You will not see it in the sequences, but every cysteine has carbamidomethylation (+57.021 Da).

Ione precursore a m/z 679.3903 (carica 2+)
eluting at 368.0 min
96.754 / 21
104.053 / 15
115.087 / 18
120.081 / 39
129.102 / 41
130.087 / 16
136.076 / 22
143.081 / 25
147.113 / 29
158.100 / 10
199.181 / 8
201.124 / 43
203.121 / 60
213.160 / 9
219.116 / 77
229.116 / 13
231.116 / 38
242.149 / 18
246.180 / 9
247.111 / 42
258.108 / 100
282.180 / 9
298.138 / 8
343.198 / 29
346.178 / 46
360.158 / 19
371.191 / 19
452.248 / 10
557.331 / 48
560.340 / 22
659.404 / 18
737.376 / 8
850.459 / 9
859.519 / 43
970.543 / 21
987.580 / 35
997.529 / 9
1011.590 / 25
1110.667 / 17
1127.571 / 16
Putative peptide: AADIQSLVSNLVK
Confidence: 0.99
Modifications: none
Formula: C59H104N16O20
Bonds covered: 8 of 12
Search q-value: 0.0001
Protein: Purine nucleoside phosphorylase (TRIADDRAFT_55525, B3RV48)
Position in protein: 271-283
Neutral mass: 1356.766 Da
Labelled peaks:
115.087	a2
129.102	y1-H2O
130.087	y1-NH3
143.081	b2
147.113	y1
246.180	y2
258.108	b3
343.198	a4
371.191	b4
560.340	y5
659.404	y6
859.519	y8
987.580	y9

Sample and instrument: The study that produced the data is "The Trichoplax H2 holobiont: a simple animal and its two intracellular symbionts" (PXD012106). The analysed material came from Trichoplax sp. H2. Conditions of this sample: material: whole animals. The protein sample was treated with trypsin for digestion. Measured on Q Exactive (HCD).